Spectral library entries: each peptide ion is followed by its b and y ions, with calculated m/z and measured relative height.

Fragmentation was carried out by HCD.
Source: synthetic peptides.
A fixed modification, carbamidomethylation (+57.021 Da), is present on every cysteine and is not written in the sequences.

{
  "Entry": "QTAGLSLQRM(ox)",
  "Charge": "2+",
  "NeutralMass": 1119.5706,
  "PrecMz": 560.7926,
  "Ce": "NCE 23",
  "mz": [166.053, 230.114, 301.151, 322.154, 358.172, 382.210, 410.721, 446.239, 450.213, 471.256, 478.270, 496.763, 558.288, 563.297, 650.329, 671.372, 763.413, 820.435, 891.472, 955.532, 992.519],
  "intensity": [60, 220, 50, 150, 30, 30, 60, 90, 240, 80, 30, 30, 20, 270, 1000, 20, 80, 250, 330, 20, 40],
  "annotation": ["y1", "b2", "b3", "y2", "b4", "y6 2+", "y7 2+", "y8 2+", "y3", "b5", "b9 2+", "y9 2+", "b6", "y4", "y5", "b7", "y6", "y7", "y8", "b9", "y9"]
}

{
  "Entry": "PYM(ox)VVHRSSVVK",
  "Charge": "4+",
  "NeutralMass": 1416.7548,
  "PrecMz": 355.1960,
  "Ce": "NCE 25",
  "mz": [147.113, 246.181, 261.123, 271.496, 304.519, 338.211, 358.511, 406.741, 408.159, 440.908, 456.275, 505.809, 507.227, 537.263, 579.327, 586.798],
  "intensity": [247, 111, 49, 86, 49, 86, 49, 1000, 321, 469, 383, 531, 247, 148, 198, 99],
  "annotation": ["y1", "y2", "b2", "y7 3+", "y8 3+", "y6 2+", "b9 3+", "y7 2+", "b3", "y11 3+", "y8 2+", "y9 2+", "b4", "b9 2+", "y10 2+", "b10 2+"]
}

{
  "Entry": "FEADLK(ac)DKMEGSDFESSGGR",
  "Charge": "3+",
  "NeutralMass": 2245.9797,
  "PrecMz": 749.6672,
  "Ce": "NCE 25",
  "mz": [175.119, 277.118, 289.162, 348.155, 376.194, 463.226, 576.266, 592.269, 625.292, 739.337, 746.372, 751.315, 754.832, 828.367, 836.368, 854.364, 861.399, 892.910, 941.396, 950.423, 985.942, 998.417, 1050.463, 1127.460, 1258.500],
  "intensity": [10, 310, 20, 50, 50, 140, 30, 130, 70, 160, 30, 130, 110, 20, 220, 80, 30, 200, 70, 240, 1000, 160, 160, 30, 20],
  "annotation": ["y1", "b2", "y3", "b3", "y4", "y5", "b5", "y6", "b10 2+", "y7", "b6", "y14 2+", "b13 2+", "b14 2+", "y15 2+", "y8", "b7", "y16 2+", "y9", "y17 2+", "y18 2+", "y10", "y19 2+", "y11", "y12"]
}

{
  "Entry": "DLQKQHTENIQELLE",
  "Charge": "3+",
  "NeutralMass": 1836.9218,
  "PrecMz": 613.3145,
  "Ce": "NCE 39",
  "mz": [148.060, 229.118, 261.145, 357.177, 375.698, 426.222, 490.743, 547.765, 604.307, 613.330, 668.336, 732.857, 750.389, 851.437, 980.480, 1094.522, 1207.607],
  "intensity": [1000, 190, 360, 100, 10, 40, 100, 550, 280, 190, 170, 70, 70, 80, 80, 70, 70],
  "annotation": ["y1", "b2", "y2", "b3", "b6 2+", "b7 2+", "b8 2+", "b9 2+", "b10 2+", "b5", "b11 2+", "b12 2+", "b6", "b7", "b8", "b9", "b10"]
}

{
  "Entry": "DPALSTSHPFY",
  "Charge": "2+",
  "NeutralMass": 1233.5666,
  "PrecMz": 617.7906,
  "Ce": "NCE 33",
  "mz": [182.081, 213.087, 284.124, 329.150, 397.208, 405.193, 426.202, 484.240, 527.254, 560.277, 563.261, 650.293, 751.341, 809.379, 838.373, 951.457, 1022.494],
  "intensity": [90, 480, 1000, 80, 120, 10, 280, 30, 20, 40, 40, 30, 60, 10, 260, 110, 70],
  "annotation": ["y1", "b2", "b3", "y2", "b4", "b8 2+", "y3", "b5", "b10 2+", "y10 2+", "y4", "y5", "y6", "b8", "y7", "y8", "y9"]
}

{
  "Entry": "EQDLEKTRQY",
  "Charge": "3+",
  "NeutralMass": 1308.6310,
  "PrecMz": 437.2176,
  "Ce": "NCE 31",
  "mz": [182.081, 258.108, 310.140, 348.195, 373.135, 412.717, 466.241, 469.259, 500.757, 526.772, 564.786, 567.289, 590.801, 695.383, 824.426, 937.510],
  "intensity": [405, 36, 48, 464, 36, 428, 298, 524, 119, 881, 107, 1000, 36, 476, 262, 24],
  "annotation": ["y1", "b2", "y2", "y5 2+", "b3", "y6 2+", "y3", "y7 2+", "b8 2+", "y8 2+", "b9 2+", "y4", "y9 2+", "y5", "y6", "y7"]
}

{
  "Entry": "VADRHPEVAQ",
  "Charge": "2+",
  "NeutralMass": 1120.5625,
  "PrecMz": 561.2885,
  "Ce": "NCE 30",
  "mz": [147.076, 171.113, 218.114, 317.182, 403.201, 418.722, 442.241, 452.735, 476.236, 488.254, 511.754, 543.277, 579.300, 805.395, 904.464, 951.464, 975.501, 1022.501],
  "intensity": [660, 60, 370, 60, 1000, 50, 120, 940, 60, 920, 110, 260, 660, 320, 280, 50, 400, 50],
  "annotation": ["y1", "b2", "y2", "y3", "b7 2+", "y7 2+", "b4", "b8 2+", "y8 2+", "b9 2+", "y9 2+", "y5", "b5", "b7", "b8", "y8", "b9", "y9"]
}